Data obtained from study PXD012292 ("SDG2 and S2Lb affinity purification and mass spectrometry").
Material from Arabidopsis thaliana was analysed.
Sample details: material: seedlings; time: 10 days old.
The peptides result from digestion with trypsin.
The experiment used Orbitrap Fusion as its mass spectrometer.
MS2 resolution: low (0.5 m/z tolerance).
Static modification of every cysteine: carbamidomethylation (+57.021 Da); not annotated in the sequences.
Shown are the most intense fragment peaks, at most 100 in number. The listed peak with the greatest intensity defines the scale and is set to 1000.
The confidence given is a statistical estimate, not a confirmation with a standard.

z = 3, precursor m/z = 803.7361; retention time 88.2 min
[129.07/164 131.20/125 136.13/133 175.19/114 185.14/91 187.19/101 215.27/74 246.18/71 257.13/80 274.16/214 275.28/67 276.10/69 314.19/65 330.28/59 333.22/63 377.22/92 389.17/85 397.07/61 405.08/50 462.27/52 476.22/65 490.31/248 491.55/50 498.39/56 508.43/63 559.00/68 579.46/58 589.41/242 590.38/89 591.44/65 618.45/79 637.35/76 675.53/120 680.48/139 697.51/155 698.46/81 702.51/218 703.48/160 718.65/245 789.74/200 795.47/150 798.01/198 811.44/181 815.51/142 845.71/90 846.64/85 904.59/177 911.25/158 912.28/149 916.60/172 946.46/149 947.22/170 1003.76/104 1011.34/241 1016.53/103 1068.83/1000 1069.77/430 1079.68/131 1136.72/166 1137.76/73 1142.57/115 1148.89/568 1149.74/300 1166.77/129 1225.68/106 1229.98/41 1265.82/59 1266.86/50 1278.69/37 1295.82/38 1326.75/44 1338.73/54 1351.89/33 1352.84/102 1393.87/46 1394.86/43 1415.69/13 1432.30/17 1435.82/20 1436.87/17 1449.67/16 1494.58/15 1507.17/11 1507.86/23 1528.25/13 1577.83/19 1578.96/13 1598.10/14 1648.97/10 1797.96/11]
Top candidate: ICDEANEAIKEGYTLLVLSDR
Assignment confidence: 0.99
Chemical formula: C103H169N27O37S | Explained intensity: 50% | Backbone bonds with an ion: 16 of 20 | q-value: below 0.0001 | Order not shown by the fragments: A5-E7, A8-I9, S19-D20
Peak identities: 175.19 [y1], 377.22 [y3], 490.31 [y4], 589.41 [y5], 702.51 [y6], 815.51 [y7], 916.60 [y8], 1079.68 [y9], 1136.72 [y10], 1265.82 [y11], 1393.87 [y12], 697.51 [y12++], 789.74 [y14++], 946.46 [y17++], 1011.34 [y18++], 1068.83 [y19++], 1148.89 [y20++], 274.16 [b2], 389.17 [b3], 1016.53 [b9], 637.35 [b11++], 257.13 [b2-NH3], 246.18 [a2], 845.71 [b15-H2O++ or y15-NH3++], 911.25 [y16++ or b16++], 136.13 [imm Y], 590.38 [y5 iso1], 1137.76 [y10 iso1], 1266.86 [y11 iso1], 1394.86 [y12 iso1]